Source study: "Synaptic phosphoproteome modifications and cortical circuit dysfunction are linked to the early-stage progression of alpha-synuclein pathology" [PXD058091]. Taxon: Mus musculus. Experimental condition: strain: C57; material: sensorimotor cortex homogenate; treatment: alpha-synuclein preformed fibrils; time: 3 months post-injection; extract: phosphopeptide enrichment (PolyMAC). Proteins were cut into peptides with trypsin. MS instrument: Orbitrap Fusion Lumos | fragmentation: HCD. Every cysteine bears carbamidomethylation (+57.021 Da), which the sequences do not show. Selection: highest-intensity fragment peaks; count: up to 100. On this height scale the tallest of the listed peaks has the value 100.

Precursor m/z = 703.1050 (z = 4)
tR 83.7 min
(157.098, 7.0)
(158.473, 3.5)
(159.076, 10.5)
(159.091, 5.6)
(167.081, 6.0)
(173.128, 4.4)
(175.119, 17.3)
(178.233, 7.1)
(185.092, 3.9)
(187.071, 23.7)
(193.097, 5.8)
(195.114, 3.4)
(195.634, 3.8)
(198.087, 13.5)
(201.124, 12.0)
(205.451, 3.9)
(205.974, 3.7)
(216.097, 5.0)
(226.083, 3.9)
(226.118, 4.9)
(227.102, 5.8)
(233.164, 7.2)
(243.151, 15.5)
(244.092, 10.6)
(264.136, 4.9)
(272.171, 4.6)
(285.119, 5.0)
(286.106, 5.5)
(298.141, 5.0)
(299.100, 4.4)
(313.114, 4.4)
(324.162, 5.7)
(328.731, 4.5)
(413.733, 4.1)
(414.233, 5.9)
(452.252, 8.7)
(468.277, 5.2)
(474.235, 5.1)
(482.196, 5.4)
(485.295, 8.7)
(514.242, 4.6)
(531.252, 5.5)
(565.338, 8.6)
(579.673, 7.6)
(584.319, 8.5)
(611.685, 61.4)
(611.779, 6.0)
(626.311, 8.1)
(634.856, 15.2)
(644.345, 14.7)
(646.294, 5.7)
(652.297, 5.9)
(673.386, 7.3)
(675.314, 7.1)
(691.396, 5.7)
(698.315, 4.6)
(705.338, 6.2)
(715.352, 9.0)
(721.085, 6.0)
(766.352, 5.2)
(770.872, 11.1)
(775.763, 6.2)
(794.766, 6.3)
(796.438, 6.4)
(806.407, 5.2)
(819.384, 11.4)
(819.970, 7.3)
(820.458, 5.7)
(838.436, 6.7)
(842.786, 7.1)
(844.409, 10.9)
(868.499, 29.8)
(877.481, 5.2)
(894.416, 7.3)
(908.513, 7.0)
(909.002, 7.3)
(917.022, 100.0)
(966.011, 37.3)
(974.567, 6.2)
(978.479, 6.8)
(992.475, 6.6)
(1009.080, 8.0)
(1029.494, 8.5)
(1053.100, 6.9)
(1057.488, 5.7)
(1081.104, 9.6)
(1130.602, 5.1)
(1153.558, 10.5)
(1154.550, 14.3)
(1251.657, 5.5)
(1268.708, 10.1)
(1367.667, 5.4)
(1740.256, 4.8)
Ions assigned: y1 175.119, y4 485.295, y4++ 243.151, y5 652.297, y7 894.416, y16++ 966.011, y16+++ 644.345, b2 187.071, b3 244.092, y7-H3PO4 796.438, y10-H2O++ 626.311, y11-H3PO4 1268.708, y11-H3PO4++ 634.856, y12-H3PO4++ 691.396, y14-H3PO4++ 819.970, y15-H3PO4++ 868.499, y16-H3PO4++ 917.022, y18-H3PO4++ 1009.080, y20-H3PO4++ 1081.104, b3-H2O 226.083, b4-H2O 313.114, b22-NH3++ 1154.550, a2 159.076, a3 216.097, internal PP 195.114, internal PE 227.102, internal PPEK 452.252, internal PPEKL 565.338
Sequences that fit: {"ADGSGYGSALPPEKLPYLVELS(+79.97)PGRR": 0.99}
Formula: C122H194N33O41P
Calculated monoisotopic mass: 2808.3848 Da
Share of listed intensity explained: 47%
Backbone bonds with an ion: 7 of 25
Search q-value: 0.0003
Protein match: Afadin (Afdn, Q9QZQ1)
Organism: Mus musculus
Order taken from the database: A1-D2, S4-L10, P11-V19, E20-L21, P23-R25